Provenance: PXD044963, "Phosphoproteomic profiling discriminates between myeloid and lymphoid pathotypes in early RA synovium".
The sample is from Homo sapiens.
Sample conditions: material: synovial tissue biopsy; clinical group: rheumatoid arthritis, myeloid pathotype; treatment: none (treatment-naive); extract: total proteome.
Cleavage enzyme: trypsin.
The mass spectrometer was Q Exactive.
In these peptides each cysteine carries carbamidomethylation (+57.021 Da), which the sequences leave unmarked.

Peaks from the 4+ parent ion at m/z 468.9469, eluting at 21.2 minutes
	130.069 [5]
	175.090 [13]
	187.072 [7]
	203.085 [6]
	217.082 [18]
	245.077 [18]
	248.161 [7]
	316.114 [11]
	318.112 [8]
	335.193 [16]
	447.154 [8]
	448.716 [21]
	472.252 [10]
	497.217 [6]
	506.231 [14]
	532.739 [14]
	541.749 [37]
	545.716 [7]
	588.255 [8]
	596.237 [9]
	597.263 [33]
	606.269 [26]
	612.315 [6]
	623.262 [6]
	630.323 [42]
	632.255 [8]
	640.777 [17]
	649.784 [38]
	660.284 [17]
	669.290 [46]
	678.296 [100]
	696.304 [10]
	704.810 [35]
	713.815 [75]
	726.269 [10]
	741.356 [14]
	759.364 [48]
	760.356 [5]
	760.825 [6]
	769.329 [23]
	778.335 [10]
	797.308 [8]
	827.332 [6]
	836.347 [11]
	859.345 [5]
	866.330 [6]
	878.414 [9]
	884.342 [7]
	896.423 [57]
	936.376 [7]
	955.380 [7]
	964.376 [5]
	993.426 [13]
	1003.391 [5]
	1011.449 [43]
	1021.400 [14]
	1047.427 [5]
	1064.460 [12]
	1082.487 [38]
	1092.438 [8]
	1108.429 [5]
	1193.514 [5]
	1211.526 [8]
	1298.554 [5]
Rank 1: MADEAGSEADHEGTHSTK
Probability correct: 99%
PTMs: none; Molecular formula: C73H113N23O33S; Precursor error: -0.4 ppm; Share of listed intensity explained: 81%; Bonds covered: 14 of 17; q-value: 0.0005; Protein: Fibrinogen alpha chain (FGA, P02671)
Peak identities: 678.296 is y13++, 713.815 is y14++, 896.423 is y8, 759.364 is y7, 669.290 is y13-H2O++, 1011.449 is y9, 630.323 is y6, 1082.487 is y10, 649.784 is y12++, 541.749 is y10++, 704.810 is y14-H2O++, 597.263 is y11-H2O++, 606.269 is y11++, 769.329 is y15-H2O++, 448.716 is y8++, 217.082 is SE internal, 245.077 is DE internal, 640.777 is y12-H2O++, 335.193 is y3, 741.356 is y7-H2O, 506.231 is y9++, 532.739 is y10-H2O++, 175.090 is a2, 316.114 is ADE internal, 472.252 is y4, 778.335 is y15++, 878.414 is y8-H2O, 447.154 is b4, 318.112 is b3, 1211.526 is y11, 187.072 is AD internal, 248.161 is y2, 827.332 is y16-NH3++, 203.085 is b2, 612.315 is y6-H2O, 1298.554 is y12, 1193.514 is y11-H2O